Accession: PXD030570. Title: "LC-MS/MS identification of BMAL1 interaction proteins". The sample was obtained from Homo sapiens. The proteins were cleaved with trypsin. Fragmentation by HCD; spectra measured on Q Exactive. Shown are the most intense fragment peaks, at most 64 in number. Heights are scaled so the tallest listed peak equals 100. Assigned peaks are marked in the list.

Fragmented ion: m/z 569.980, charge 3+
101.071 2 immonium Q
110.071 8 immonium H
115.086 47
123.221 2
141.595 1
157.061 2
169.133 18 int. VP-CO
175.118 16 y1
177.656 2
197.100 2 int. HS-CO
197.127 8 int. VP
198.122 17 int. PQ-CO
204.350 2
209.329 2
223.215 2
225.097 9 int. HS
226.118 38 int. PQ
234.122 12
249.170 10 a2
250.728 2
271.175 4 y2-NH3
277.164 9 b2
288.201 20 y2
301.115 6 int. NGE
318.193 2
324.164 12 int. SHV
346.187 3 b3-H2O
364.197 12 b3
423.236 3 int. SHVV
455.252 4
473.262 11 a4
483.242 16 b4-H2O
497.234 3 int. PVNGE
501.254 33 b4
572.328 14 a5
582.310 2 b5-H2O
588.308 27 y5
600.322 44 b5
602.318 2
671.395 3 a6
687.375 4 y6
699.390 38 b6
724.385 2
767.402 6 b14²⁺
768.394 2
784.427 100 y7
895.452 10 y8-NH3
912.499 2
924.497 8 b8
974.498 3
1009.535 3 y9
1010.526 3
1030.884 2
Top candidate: [Delta:H(2)C(2)]-LHSHVVPQPVNGEIR
Confidence: very likely, 90%
Calculated monoisotopic mass: 1706.9216 Da
Explained intensity: 85%
Bond coverage: 10 of 14
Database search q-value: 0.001
Taxon: Homo sapiens
Precursor neutral mass: 1706.918 Da
Order taken from the database: L1-H2, P7-Q8, N11-E13